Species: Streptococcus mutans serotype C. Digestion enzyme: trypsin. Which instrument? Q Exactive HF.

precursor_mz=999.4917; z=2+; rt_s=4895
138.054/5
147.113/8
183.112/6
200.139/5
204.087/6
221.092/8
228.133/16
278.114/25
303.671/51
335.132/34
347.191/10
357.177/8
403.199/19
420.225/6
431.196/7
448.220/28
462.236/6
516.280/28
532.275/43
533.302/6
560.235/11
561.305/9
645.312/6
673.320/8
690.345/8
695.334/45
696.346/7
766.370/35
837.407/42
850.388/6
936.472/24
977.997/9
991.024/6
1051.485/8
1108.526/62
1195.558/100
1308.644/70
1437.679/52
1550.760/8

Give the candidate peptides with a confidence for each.
IGYNLELSGDVAAYGQAEK
Confidence: firm, 99%
Next best: -

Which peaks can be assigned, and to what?
147.11 [y1], 200.14 [internal-NL-CO], 221.09 [internal-GY], 228.13 [internal-NL], 278.11 [internal-YN], 335.13 [internal-GYN], 347.19 [y3], 357.18 [internal-NLE], 420.23 [a4], 431.20 [b4-NH3], 448.22 [b4], 532.28 [y5], 561.31 [b5], 673.32 [b6-NH3], 690.35 [b6], 695.33 [y6], 766.37 [y7], 837.41 [y8], 936.47 [y9], 1108.53 [y11], 1195.56 [y12], 1308.64 [y13], 1437.68 [y14], 1550.76 [y15]